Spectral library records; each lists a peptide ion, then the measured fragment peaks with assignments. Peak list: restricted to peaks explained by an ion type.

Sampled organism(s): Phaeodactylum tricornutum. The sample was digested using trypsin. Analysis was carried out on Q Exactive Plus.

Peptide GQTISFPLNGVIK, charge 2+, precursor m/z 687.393
101.071 14 Imm-Q
120.080 55 Imm-F
129.102 36 y1-H2O
130.086 9 y1-NH3
147.112 21 y1
158.091 7 a2
169.060 33 b2-NH3
173.127 11 internal IS-CO
183.148 9 internal PL-CO
186.086 78 b2
187.143 43 internal TI-CO
197.128 8 internal TI-H2O
201.122 18 internal IS
211.144 10 internal PL
215.138 20 internal TI
260.195 13 y2
269.123 68 b3-H2O
270.105 15 b3-NH3
271.139 10 internal NGV
287.133 51 b3
325.185 18 internal PLN
382.206 28 b4-H2O
416.286 16 y4
481.276 23 internal PLNGV
530.328 22 y5
594.358 10 internal PLNGVI
723.442 8 y7-NH3
740.460 100 y7
887.529 27 y8
974.562 66 y9
1087.651 14 y10
1188.691 16 y11
Match confidence: 99%